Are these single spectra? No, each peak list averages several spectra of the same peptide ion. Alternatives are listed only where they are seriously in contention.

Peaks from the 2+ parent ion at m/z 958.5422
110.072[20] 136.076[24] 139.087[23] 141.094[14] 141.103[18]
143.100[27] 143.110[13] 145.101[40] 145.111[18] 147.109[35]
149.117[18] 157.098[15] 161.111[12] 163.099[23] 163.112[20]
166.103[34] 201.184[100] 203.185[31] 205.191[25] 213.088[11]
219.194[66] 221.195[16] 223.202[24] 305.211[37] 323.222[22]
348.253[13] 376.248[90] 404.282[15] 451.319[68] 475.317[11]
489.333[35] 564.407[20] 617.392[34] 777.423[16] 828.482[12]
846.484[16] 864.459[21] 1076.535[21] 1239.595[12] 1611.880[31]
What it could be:
#1 [+304.2054]-ALQC[+57.0215]SPDYLLK[+304.2054] (confident, 99%)
Mods: an iTRAQ 8-plex tag on the N-terminus, carbamidomethylation on C4 and an iTRAQ 8-plex tag on K11 | Molecular formula: C72[13C]14H142N20[15N]2O24S | Monoisotopic mass: 1915.0698 Da
Marked peaks: y1 (451.319); y2 (564.407); b1 (376.248); b2 (489.333); b3 (617.392); b4 (777.423); b5 (864.459); b7 (1076.535); b8 (1239.595); a1 (348.253); imm Y (136.076); intact tag (305.211)

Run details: The sample comes from Escherichia coli. The fragmentation method was HCD.